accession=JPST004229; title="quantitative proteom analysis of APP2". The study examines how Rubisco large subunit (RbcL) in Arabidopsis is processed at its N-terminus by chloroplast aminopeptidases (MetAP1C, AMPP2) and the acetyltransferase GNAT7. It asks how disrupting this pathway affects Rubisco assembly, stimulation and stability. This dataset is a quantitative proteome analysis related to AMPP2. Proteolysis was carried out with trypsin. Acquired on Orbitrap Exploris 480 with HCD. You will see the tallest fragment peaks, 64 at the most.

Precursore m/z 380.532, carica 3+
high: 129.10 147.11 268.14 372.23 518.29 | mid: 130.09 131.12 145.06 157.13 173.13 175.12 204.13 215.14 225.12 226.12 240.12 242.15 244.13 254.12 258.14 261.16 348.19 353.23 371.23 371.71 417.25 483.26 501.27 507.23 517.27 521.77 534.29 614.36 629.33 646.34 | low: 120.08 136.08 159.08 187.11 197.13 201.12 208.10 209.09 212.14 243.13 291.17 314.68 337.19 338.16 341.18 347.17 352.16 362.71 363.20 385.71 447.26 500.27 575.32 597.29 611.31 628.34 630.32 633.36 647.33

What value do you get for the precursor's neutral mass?
Using (m/z − 1.00728) × 3, the mass is 1138.574 Da.

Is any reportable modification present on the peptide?
No modification to report.

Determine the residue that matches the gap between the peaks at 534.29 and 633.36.
The separation is 99.07, consistent with valine (V) at residue mass 99.07.

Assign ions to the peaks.
147.11 is y1+, 204.13 is y2+, 291.17 is y3+, 348.19 is y4+, 447.26 is y5+, 534.29 is y6+, 633.36 is y7+, 385.71 is y8++, 521.77 is y12++, 507.23 is b6+, 254.12 is b6++, 347.17 is b8++, 129.10 is y1-H2O+, 130.09 is y1-NH3+, 187.11 is y2-NH3+, 517.27 is y6-NH3+, 352.16 is b5-H2O+, 338.16 is b8-H2O++, 226.12 is internal SVG-H2O, 244.13 is internal SVG

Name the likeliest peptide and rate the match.
PGGGTHVSVGSGK
Estimated confidence: confident, 99%

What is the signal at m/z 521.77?
The ion at m/z 521.77 is y12++, corresponding to the last 12 residues (GGGTHVSVGSGK), charge 2+.

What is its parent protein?
BURP domain protein RD22 (RD22, Q08298), residues 96 to 108 (not unique: other genes encoding it, 4).